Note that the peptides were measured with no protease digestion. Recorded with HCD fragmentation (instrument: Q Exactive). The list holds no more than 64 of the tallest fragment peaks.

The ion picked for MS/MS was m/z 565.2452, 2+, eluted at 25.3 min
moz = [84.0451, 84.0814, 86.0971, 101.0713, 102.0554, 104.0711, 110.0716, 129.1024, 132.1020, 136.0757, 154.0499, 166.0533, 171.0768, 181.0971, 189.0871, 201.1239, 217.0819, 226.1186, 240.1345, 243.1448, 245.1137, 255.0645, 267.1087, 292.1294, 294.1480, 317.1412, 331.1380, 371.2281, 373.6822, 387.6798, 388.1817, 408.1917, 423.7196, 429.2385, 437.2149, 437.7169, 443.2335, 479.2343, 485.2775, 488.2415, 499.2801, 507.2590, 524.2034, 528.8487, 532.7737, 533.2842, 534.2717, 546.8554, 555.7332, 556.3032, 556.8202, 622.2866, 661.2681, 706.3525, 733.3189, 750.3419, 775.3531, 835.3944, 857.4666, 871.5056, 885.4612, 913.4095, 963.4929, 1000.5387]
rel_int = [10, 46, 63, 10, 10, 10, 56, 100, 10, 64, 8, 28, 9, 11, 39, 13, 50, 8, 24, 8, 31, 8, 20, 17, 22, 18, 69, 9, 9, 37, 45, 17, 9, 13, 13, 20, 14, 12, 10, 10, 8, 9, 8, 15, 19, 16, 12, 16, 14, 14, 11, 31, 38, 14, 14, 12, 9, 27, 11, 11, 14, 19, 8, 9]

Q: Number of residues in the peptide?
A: 9 residues long.

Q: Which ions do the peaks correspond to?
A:
84.0451 E-H2O immonium
84.0814 K-NH3 immonium
101.0713 Q immonium
102.0554 E immonium
136.0757 Y immonium
166.0533 y1
189.0871 a2
217.0819 b2
294.1480 y2
408.1917 y3
507.2590 y4
622.2866 y5
733.3189 y6-NH3
750.3419 y6
913.4095 y7

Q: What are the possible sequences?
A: SEYQDVNKM(+15.99) (99%)